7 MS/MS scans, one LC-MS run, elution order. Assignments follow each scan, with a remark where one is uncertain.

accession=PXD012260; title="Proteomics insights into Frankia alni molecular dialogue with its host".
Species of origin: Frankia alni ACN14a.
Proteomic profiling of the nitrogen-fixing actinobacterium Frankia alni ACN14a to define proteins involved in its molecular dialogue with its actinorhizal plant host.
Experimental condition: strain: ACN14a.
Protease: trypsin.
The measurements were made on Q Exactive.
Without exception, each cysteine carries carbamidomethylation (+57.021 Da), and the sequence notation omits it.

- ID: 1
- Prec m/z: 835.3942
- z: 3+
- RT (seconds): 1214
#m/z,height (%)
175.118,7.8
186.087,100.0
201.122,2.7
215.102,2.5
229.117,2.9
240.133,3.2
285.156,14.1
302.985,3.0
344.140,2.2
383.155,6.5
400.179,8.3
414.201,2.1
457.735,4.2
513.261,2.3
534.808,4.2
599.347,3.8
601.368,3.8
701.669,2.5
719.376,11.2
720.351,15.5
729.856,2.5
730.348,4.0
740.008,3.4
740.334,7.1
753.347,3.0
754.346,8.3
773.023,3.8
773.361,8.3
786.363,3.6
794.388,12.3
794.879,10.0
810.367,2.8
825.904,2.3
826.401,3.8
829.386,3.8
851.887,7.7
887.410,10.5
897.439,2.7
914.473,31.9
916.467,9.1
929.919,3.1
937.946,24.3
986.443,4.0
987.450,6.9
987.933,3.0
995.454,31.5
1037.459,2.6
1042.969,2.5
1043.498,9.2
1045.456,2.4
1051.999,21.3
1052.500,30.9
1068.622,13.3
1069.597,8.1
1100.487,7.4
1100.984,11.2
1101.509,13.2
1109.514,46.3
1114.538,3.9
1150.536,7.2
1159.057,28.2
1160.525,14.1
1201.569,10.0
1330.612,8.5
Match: GQVDLDTADEKESAEPEREQQK selected as M+2
Confidence: 0.99
Protein: Chaperone protein HtpG (htpG, Q0RIP0)
Residues: 500-521
Assigned peaks: b2 (186.087), internal-DL-28 (201.122), internal-VD (215.102), internal-DL (229.117), b3 (285.156), internal-DLD (344.140), b4-17 (383.155), b4 (400.179), y7^2 (457.735), b5 (513.261), y12^2 (729.856), y19^3 (740.008), y20^3 (773.023), y20^3 iso1 (773.361), y13^2 (794.388), y14^2 (851.887), y15^2 (887.410), y7-17 (897.439), y7 (914.473), y16^2 (937.946), y17-18^2 (986.443), y17^2 (995.454), y18-18^2 (1042.969), y8 (1043.498), y18^2 (1051.999), y18^2 iso1 (1052.500), y19-18^2 (1100.487), y19-17^2 (1100.984), y19^2 (1109.514), y9 (1114.538), y20-17^2 (1150.536), y20^2 (1159.057), y10 (1201.569), y11 (1330.612)

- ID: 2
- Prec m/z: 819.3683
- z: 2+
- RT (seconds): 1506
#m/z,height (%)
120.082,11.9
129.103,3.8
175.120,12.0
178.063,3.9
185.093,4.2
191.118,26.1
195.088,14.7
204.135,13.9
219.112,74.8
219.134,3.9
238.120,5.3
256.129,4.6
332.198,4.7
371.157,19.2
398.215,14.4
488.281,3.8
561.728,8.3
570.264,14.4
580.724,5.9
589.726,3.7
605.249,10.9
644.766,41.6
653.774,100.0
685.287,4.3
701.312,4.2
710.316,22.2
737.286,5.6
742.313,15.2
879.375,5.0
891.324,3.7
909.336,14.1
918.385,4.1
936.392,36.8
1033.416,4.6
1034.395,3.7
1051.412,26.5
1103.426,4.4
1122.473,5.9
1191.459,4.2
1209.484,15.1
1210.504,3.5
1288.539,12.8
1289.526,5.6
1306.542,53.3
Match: FALPSAN[Deamidated]GHGDGDGHGK
Confidence: 0.99
Error: -0.6 ppm
Protein: Cytochrome bc1 complex cytochrome b subunit (qcrB, Q0RFJ4)
Residues: 487-503
Assigned peaks: Imm-F (120.082), y1-18 (129.103), internal-PS (185.093), a2 (191.118), internal-GH (195.088), y2 (204.135), b2 (219.112), internal-PSA-18 (238.120), internal-PSA (256.129), b3 (332.198), internal-PSAN[Deamidated] (371.157), y4 (398.215), y12^2 (561.728), y6 (570.264), y13^2 (605.249), y14-18^2 (644.766), y14^2 (653.774), y7 (685.287), y15-18^2 (701.312), y15^2 (710.316), y8 (742.313), y9 (879.375), y10-18 (918.385), y10 (936.392), y11-18 (1033.416), y11-17 (1034.395), y11 (1051.412), y13 (1209.484), y14-18 (1288.539), y14-17 (1289.526), y14 (1306.542)

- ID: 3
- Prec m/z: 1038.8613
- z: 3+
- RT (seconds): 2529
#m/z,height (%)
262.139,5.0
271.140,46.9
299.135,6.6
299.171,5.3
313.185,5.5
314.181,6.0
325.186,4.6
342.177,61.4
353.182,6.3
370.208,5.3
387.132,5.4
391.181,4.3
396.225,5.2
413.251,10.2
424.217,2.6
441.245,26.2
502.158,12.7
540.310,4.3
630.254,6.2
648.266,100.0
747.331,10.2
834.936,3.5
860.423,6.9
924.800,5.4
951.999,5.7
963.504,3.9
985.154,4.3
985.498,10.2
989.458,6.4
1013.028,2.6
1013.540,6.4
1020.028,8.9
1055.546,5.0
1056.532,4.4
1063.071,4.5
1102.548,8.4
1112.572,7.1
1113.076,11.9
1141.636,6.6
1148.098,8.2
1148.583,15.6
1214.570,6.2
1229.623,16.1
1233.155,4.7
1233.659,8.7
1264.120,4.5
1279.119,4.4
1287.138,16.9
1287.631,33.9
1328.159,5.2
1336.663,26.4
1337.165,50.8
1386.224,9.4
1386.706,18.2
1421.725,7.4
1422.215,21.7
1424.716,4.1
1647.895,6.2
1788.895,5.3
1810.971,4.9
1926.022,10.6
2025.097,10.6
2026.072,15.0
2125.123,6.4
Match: AAQAVVDYANAHLGGLHGHKIELVPCEDK selected as M+2
Confidence: 0.98
Protein: Branched-chain amino acid ABC transporter, amino acid-binding protein (FRAAL3527, Q0RJZ0)
Residues: 103-131
Assigned peaks: y2 (262.139), b3 (271.140), internal-QAV (299.171), a4 (314.181), b4 (342.177), internal-AQAV (370.208), internal-PCE (387.132), y3 (391.181), a5 (413.251), b5-17 (424.217), b5 (441.245), internal-PCED (502.158), b6 (540.310), y5-18 (630.254), y5 (648.266), y6 (747.331), y7 (860.423), y8 (989.458), y18^2 (1020.028), y19^2 (1055.546), y9 (1102.548), y20^2 (1112.572), y20^2 iso1 (1113.076), y21^2 (1148.098), y22^2 (1229.623), b24^2 (1233.155), b24^2 iso1 (1233.659), y23^2 (1287.138), y23^2 iso1 (1287.631), y24-17^2 (1328.159), y24^2 (1336.663), y24^2 iso1 (1337.165), y26^2 (1421.725), y26^2 iso1 (1422.215), y12 (1424.716), y16 (1788.895)

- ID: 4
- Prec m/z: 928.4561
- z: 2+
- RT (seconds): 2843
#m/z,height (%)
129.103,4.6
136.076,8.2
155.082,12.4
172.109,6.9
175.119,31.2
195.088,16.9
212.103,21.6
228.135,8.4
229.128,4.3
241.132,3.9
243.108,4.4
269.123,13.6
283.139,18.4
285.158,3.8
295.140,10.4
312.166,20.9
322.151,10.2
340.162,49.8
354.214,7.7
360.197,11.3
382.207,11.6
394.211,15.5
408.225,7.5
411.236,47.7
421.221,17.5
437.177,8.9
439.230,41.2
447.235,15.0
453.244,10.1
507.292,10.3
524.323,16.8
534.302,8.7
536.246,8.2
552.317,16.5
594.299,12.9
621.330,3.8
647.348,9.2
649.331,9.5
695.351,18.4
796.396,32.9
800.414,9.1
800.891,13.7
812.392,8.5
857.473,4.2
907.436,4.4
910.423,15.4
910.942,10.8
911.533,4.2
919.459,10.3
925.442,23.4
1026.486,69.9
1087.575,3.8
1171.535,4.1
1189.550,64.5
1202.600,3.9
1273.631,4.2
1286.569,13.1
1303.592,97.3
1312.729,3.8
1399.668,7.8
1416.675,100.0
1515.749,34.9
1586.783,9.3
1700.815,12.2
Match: GPGGAVLNYTETTFSGQR selected as M+1
Confidence: 0.99
Protein: Amidohydrolase-related domain-containing protein (FRAAL4879, Q0RG69)
Residues: 223-240
Assigned peaks: Imm-Y (136.076), b2 (155.082), y1 (175.119), b3 (212.103), internal-LN (228.135), a4 (241.132), b4 (269.123), internal-PGGA (283.139), internal-GGAV (285.158), a5 (312.166), b5-18 (322.151), b5 (340.162), y3 (360.197), internal-PGGAV (382.207), a6 (411.236), b6-18 (421.221), b6 (439.230), y4 (447.235), a7 (524.323), b7-18 (534.302), b7 (552.317), y5 (594.299), b8-17 (649.331), y6 (695.351), y7 (796.396), b9-17 (812.392), y8-18 (907.436), y8 (925.442), y9 (1026.486), y10-18 (1171.535), y10 (1189.550), y11-17 (1286.569), y11 (1303.592), y12 (1416.675), y13 (1515.749), y14 (1586.783), y16 (1700.815)

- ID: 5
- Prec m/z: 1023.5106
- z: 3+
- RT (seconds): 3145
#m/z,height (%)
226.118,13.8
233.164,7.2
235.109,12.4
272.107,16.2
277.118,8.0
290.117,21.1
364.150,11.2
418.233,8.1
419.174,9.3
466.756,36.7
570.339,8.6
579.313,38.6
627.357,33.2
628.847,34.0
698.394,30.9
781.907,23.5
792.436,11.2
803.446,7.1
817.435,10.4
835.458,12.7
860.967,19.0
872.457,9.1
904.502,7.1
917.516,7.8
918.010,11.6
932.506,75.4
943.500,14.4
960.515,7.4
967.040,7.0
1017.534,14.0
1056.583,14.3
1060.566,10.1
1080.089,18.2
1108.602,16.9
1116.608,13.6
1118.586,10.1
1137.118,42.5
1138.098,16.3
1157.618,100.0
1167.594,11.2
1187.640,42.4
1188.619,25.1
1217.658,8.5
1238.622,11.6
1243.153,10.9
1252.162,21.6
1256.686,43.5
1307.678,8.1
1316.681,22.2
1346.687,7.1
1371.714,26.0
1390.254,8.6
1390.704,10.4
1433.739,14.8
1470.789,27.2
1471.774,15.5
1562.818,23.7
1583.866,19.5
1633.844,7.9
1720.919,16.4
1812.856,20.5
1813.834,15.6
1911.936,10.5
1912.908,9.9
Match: IFTSSDAGTSKSDGLFQHMLAASNLQPSR selected as M+2
Confidence: 0.60
Assigned peaks: a2 (233.164), y8 (872.457), y9 (943.500), y10 (1056.583), y11 (1187.640), y12-17 (1307.678)

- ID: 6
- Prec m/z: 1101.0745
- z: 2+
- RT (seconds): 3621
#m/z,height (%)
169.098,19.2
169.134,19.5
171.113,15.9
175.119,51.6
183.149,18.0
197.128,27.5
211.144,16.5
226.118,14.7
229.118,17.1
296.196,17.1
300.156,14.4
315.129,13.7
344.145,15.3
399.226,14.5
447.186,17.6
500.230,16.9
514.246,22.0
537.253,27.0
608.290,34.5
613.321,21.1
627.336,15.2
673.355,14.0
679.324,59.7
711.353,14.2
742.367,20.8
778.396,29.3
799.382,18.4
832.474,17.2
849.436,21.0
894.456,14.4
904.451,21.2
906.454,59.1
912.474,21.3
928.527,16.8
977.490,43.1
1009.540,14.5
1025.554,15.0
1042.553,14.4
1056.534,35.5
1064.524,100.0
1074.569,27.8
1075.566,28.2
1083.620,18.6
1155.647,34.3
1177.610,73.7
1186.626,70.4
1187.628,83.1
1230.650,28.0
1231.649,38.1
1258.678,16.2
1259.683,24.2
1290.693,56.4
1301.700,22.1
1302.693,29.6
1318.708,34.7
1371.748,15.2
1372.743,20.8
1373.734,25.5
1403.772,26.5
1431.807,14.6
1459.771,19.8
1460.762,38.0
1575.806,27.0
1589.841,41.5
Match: SNPLSELSAAGVAVWLDDISR selected as M+1
Confidence: 0.50
Other possibilities: SN[Deamidated]PLSELSAAGVAVWLDDISR [0.15]
Either deamidation, or the instrument picked a heavier isotope.
Assigned peaks under the best match: y1 (175.119), y15-17^2 (778.396), y7 (904.451), y9-18 (1056.534), y9 (1074.569), y9 iso1 (1075.566), y10-18 (1155.647), y11 (1230.650), y11 iso1 (1231.649), y12 (1301.700), y12 iso1 (1302.693), y13 (1372.743), y14 (1459.771), y14 iso1 (1460.762)

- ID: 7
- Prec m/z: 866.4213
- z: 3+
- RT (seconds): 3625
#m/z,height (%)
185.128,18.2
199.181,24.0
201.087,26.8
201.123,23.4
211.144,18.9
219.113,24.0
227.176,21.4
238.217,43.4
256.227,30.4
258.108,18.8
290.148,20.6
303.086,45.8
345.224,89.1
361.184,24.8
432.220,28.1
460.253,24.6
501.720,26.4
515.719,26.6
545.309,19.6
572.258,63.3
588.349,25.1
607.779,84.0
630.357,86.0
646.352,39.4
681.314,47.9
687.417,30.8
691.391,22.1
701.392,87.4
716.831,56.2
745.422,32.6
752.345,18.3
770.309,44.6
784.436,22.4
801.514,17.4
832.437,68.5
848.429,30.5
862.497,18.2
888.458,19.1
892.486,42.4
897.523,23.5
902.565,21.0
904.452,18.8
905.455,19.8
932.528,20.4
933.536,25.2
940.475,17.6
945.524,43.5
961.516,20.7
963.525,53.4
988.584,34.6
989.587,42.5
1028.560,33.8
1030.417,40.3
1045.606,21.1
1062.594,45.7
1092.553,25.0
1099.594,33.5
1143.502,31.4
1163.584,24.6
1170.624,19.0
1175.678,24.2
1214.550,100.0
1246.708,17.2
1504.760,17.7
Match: VPDPSCNPYLAFAAM[Oxidation]LMAGLDGIR selected as M+2
Confidence: 0.85
Other possibilities: VPDPSCNPYLAFAAMLM[Oxidation]AGLDGIR selected as M+2 [0.05]; PVDPSCNPYLAFAAM[Oxidation]LMAGLDGIR selected as M+2 [0.05]
Protein: Glutamine synthetase (glnA, Q0RFE4)
Residues: 365-388
Assigned peaks under the best match: internal-AFA (290.148), y3 (345.224), internal-AFAA (361.184), y4 (460.253), y6 (630.357), y7 (701.392), b7 (770.309), y8 (832.437), y17-18^2 (904.452), y9 (945.524), y10-64 (1028.560), b9 (1030.417), y10 (1092.553), y11-64 (1099.594), b10 (1143.502), y11 (1163.584), y12-64 (1170.624), b11 (1214.550)